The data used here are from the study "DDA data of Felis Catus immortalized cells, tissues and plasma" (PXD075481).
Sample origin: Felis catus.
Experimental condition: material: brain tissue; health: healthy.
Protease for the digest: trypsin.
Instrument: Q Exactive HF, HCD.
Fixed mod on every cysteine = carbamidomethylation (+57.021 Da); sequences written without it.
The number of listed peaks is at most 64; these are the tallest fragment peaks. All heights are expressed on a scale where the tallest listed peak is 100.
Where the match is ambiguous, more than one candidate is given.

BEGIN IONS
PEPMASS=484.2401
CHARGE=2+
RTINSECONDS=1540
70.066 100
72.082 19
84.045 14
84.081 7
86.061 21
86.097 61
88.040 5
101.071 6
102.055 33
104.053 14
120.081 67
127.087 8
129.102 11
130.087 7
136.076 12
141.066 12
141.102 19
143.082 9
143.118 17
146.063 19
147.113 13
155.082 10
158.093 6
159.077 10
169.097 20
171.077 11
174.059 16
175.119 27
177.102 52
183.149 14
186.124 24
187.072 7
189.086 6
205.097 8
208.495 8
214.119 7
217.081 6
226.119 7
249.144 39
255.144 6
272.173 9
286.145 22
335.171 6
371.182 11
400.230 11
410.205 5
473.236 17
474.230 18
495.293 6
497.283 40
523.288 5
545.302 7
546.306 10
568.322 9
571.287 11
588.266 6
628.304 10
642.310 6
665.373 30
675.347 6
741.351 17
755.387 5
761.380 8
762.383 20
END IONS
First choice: (ac)-MEPAPGAPR 99%
Modified residues: acetylation on the N-terminus | Chemical formula: C41H66N12O13S | Calculated monoisotopic mass: 966.4593 Da | Precursor mass error: +6.6 ppm | Intensity explained: 36% | Bonds covered: 7 of 8 | Source protein: Fatty acid desaturase domain-containing protein (FADS6, A0ABI8AL84) | Observed mass: 966.466 Da | Stretches of unproven order: G6-A7
Peak annotations:
immonium P: 70.066
y5: 497.283
y5^2: 249.144
immonium E: 102.055
y7: 665.373
y1: 175.119
a1: 146.063
b1: 174.059
immonium E-18: 84.045
immonium M: 104.053
y4: 400.230
y6: 568.322
y2: 272.173
internal APG: 226.119
y1-17: 158.093
y2-17: 255.144